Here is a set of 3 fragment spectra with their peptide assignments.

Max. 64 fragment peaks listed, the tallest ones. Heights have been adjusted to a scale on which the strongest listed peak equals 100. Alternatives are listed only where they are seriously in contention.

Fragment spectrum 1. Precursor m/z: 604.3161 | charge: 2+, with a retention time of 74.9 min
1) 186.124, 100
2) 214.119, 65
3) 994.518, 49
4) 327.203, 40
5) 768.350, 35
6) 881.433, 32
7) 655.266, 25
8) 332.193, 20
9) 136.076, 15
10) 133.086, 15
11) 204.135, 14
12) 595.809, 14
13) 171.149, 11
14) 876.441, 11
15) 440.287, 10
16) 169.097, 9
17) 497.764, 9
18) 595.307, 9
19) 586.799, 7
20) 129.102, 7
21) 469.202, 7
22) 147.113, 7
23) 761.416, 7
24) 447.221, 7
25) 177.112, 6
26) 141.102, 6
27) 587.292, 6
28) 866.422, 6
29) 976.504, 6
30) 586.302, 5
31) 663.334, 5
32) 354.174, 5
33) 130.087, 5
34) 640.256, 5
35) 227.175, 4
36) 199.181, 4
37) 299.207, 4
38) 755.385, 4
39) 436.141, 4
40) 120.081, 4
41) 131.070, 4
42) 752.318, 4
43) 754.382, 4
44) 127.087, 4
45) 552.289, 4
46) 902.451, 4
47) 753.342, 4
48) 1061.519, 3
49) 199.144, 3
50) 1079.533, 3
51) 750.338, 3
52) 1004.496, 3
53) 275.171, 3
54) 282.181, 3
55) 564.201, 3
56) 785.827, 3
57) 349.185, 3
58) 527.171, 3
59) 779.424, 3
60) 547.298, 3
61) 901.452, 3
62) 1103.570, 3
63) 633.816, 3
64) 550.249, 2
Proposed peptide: NVLLLGEDGAGK with a sodium ion in place of a proton (+21.982 Da); the site is not settled
Confidence in the match: very likely, 90%
Interpreted peaks:
186.12 a2
214.12 b2
994.52 y10
327.20 b3
768.35 y8
881.43 y9
655.27 y7
332.19 y4
204.14 y2
595.81 p-NH3^2+
876.44 b8
440.29 b4
497.76 y10^2+
595.31 p-H2O^2+
129.10 y1-H2O
147.11 y1
761.42 b7
447.22 y5
976.50 y10-H2O
130.09 y1-NH3
227.18 int LL
199.18 int LL-CO
299.21 a3
1061.52 b11
750.34 y8-H2O
1004.50 b10
275.17 y3
547.30 y11^2+

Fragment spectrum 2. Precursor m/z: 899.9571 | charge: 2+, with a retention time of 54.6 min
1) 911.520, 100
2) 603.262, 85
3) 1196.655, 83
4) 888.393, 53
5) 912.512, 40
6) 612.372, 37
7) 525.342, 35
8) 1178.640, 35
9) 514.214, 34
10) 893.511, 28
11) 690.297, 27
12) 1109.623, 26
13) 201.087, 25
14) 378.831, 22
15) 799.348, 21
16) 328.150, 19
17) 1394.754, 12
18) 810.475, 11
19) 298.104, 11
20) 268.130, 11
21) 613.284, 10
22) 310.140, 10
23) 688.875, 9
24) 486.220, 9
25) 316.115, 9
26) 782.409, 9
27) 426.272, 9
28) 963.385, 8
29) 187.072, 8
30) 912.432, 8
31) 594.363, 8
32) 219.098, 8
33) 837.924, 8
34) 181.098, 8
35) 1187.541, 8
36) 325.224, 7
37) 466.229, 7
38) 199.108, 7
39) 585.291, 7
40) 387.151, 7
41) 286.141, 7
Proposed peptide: KPVTVSPTTPTSPTEGEA
Confidence in the match: near certain, 99%
Monoisotopic mass: 1797.8996 Da
Interpreted peaks:
911.52 b9
603.26 y6
1196.66 b12
888.39 y9
612.37 b6
525.34 b5
1178.64 b12-H2O
514.21 int PTEGE
893.51 b9-H2O
690.30 y7
1109.62 b11
201.09 y2-H2O
328.15 int PTE
1394.75 b14
810.48 b8
298.10 int EGE-H2O
268.13 int SPT-H2O
613.28 int PTSPTE
310.14 int PTE-H2O
688.88 b14-H2O^2+
316.12 int EGE
426.27 b4
187.07 int EG
594.36 b6-H2O
219.10 y2
181.10 int PT-H2O
1187.54 y12
325.22 b3
199.11 int PT
585.29 int PTTPTS
387.15 y4-H2O
286.14 int SPT

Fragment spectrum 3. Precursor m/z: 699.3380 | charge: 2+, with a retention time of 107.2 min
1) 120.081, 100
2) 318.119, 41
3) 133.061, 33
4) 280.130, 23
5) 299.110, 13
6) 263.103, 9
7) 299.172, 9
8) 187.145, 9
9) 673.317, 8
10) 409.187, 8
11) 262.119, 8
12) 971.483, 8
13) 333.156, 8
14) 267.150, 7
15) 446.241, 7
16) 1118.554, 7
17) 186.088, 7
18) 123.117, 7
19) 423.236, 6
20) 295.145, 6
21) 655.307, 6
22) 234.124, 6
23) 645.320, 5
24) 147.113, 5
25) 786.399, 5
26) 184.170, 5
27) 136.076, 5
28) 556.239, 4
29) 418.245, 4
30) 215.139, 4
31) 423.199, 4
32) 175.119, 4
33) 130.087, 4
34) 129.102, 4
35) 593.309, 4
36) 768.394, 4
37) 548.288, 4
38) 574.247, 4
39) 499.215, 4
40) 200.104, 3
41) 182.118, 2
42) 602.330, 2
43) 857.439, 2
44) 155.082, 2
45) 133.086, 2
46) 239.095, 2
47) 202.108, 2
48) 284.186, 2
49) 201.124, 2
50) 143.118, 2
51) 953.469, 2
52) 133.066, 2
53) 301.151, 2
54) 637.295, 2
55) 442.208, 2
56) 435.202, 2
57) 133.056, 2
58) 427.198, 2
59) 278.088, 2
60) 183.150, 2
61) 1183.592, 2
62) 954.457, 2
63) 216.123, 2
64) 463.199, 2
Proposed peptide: AGATSEGVLANFFN
Confidence in the match: near certain, 99%
Monoisotopic mass: 1396.6623 Da
Interpreted peaks:
120.08 F immonium
133.06 y1
280.13 y2
263.10 y2-NH3
299.17 int LAN
673.32 b8
409.19 y3-H2O
262.12 y2-H2O
971.48 b11
333.16 int ANF
267.15 int FF-CO
446.24 int LANF
1118.55 b12
186.09 int AN
295.15 int FF
655.31 b8-H2O
645.32 a8
786.40 b9
556.24 b7-H2O
768.39 b9-H2O
574.25 b7
499.22 b6-H2O
200.10 b3
857.44 b10
953.47 b11-H2O
301.15 b4
427.20 y3
954.46 b11-NH3

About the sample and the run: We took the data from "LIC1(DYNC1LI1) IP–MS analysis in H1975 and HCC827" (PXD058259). organism=Homo sapiens. Non-denaturing lysis with protease/phosphatase inhibitors; anti-V5 IP of V5-DYNC1LI1 (vs IgG) on Protein A/G magnetic beads; 10% SDS-PAGE, in-gel digestion, LC-MS/MS on LCQ Classic. Experimental condition: strain: HCC827; material: cell lysate immunoprecipitate; extract: anti-V5 immunoprecipitation, in-gel digest. The digestion used trypsin. Fragmentation type: HCD.